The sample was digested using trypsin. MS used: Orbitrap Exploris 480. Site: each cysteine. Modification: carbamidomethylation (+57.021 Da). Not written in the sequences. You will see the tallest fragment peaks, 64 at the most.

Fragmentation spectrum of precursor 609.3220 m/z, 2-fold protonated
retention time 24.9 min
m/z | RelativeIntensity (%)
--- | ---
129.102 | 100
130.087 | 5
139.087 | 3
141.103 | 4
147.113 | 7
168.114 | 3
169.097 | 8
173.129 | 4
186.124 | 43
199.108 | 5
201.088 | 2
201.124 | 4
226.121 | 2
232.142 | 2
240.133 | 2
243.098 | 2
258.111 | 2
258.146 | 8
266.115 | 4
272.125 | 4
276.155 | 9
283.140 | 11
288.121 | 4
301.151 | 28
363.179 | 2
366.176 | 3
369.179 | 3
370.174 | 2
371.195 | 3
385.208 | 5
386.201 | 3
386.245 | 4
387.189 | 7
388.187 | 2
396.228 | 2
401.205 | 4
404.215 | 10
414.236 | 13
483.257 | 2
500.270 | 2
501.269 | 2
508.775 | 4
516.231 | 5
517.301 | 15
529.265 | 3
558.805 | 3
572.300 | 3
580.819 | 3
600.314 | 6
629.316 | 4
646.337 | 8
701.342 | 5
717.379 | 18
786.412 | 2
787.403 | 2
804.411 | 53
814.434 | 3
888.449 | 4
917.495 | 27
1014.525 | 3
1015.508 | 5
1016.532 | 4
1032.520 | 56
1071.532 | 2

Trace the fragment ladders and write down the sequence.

With m/z 609.3220 and charge 2+, the precursor has a neutral mass of 1216.629 Da.

y series, read from the C-terminus, beginning at water plus a proton (19.018):
y1 147.113: +128.095 = K
y2 276.155: +129.042 = E
y3 404.215: +128.060 = Q
y4 517.301: +113.086 = L/I
y5 646.337: +129.036 = E
y6 717.379: +71.042 = A
y7 804.411: +87.032 = S
y8 917.495: +113.084 = L/I
y9 1032.520: +115.025 = D
From the final y ion to the full peptide (MH+): 185.12 = maybe G + K; order not shown

b series from the N-terminal end, starting value H+ (1.007):
b2 186.124: +185.117 = maybe G + K; order not shown
b3 301.151: +115.027 = D
b4 414.236: +113.085 = L/I
b5 501.269: +87.033 = S
b6 572.300: +71.031 = A
b7 701.342: +129.042 = E
b8 814.434: +113.092 = L/I
b10 1071.532: +257.098 = maybe A + W, or C(+57.02) + P, or E + Q; order not shown
Subtract the last b ion from the whole peptide (MH+, less water): 128.09 = K

Sequence with mass gaps: <185.117>DLSAELQEK. L = Leu or Ile.

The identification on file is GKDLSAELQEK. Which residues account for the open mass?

185.117: GK, 185.116 by calculation
Whole peptide: calculated 1216.630 Da, measured 1216.629.

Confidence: 99%
Fragment ions: y1-H2O at 129.10; y1-NH3 at 130.09; y1 at 147.11; b2-H2O at 168.11; b2-NH3 at 169.10; int(LS-CO) at 173.13; b2 at 186.12; int(AE) at 201.09; int(LS) at 201.12; int(QE) at 258.11; y2-H2O at 258.15; y2 at 276.16; b3-H2O at 283.14; int(SAE) at 288.12; b3 at 301.15; int(ELQ) at 371.20; y3-H2O at 386.20; y3-NH3 at 387.19; b4-H2O at 396.23; int(LSAE) at 401.21; y3 at 404.22; b4 at 414.24; b5-H2O at 483.26; y4-NH3 at 500.27; b5 at 501.27; y4 at 517.30; b6 at 572.30; y10 2+ at 580.82; precursor-H2O 2+ at 600.31; y5-NH3 at 629.32; y5 at 646.34; b7 at 701.34; y6 at 717.38; y7 at 804.41; b8 at 814.43; y8 at 917.50; y9-NH3 at 1015.51; y9 at 1032.52; b10 at 1071.53